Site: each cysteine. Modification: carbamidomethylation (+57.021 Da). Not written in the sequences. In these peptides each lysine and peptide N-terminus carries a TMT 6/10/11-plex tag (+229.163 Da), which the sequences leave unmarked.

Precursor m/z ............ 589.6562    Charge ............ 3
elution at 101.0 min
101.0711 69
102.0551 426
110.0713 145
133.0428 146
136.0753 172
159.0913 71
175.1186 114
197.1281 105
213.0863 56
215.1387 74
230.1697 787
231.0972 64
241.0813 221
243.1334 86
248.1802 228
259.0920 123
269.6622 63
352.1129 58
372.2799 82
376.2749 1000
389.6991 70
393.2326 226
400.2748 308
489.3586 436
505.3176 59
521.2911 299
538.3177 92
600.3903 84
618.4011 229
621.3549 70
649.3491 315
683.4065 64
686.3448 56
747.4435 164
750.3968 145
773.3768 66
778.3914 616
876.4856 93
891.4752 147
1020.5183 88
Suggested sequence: YQQELEEEIK
Estimated confidence: 99%
Modifications: only the fixed ones; Elemental formula: C73[13C]8H129N15[15N]2O26; Calculated mass: 1765.9504 Da; Backbone bonds with an ion: 9 of 9; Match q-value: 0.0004; Order taken from the database: none
Peak identities: [(101.0711, "imm(Q)"), (102.0551, "imm(E)"), (136.0753, "imm(Y)"), (215.1387, "int. EL-CO"), (230.1697, "cleaved tag"), (231.0972, "int. EE-CO"), (241.0813, "int. EE-H2O"), (243.1334, "int. EL"), (259.0920, "int. EE"), (376.2749, "y1"), (393.2326, "b1"), (489.3586, "y2"), (521.2911, "b2"), (600.3903, "y3-H2O"), (618.4011, "y3"), (621.3549, "a3"), (649.3491, "b3"), (747.4435, "y4"), (750.3968, "a4"), (778.3914, "b4"), (876.4856, "y5"), (891.4752, "b5"), (1020.5183, "b6")]

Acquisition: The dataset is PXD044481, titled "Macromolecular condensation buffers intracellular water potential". Sample: Mus musculus. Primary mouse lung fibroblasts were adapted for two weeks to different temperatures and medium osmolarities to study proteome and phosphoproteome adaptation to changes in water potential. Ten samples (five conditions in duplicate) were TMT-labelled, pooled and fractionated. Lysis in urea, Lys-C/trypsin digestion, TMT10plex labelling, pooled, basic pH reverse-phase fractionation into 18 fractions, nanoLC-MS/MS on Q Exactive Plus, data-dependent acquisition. Conditions of this sample: material: primary lung fibroblasts; tmt channels: control, hypoosmotic, hyperosmotic, low temperature, high temperature (duplicates) mixed in one run. Digest: trypsin. The peptide ions were fragmented by HCD.